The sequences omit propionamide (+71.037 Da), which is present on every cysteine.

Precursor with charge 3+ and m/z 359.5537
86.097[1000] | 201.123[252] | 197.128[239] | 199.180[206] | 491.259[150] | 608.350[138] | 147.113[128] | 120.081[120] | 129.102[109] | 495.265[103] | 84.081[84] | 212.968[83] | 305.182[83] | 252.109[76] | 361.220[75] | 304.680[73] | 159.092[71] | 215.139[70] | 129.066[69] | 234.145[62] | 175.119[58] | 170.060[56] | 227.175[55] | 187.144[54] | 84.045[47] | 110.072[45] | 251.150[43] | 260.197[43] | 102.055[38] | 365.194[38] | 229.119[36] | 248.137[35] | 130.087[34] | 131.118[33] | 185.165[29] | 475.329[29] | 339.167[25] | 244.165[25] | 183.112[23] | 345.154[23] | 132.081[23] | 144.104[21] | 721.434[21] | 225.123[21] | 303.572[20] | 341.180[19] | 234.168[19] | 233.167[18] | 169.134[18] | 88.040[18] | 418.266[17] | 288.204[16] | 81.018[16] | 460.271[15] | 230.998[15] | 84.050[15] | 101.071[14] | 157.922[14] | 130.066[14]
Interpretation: EIIILHNPK [0.99]
Mods: none | Chemical formula: C50H85N13O13 | Matched intensity: 58% | Backbone bonds with an ion: 5 of 8 | Protein: DDHD domain containing 2 (DDHD2, A0AAA9SFI1) | Residues: 158-166 | Protein's organism: Bos taurus | Precursor neutral mass: 1075.639 Da
Ion assignments: 84.045 = Imm-E-18, 84.081 = Imm-K-17, 86.097 = Imm-L/I, 102.055 = a1, 110.072 = Imm-H, 129.102 = y1-18, 130.087 = y1-17, 147.113 = y1, 199.180 = int II-28, 215.139 = a2, 225.123 = b2-18, 227.175 = int II, 244.165 = y2, 248.137 = y4(2+), 251.150 = int LH, 252.109 = int HN, 304.680 = y5(2+), 341.180 = y3-17, 361.220 = y6(2+), 365.194 = int LHN, 495.265 = y4, 608.350 = y5, 721.434 = y6

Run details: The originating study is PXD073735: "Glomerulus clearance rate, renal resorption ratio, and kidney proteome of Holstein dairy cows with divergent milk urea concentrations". Sample from Bos taurus. Sample details: strain: German Holstein; material: kidney cortex and medulla; medium: total mixed ration, 15% crude protein. The sample was digested using trypsin. What were the spectra measured on? Q Exactive HF.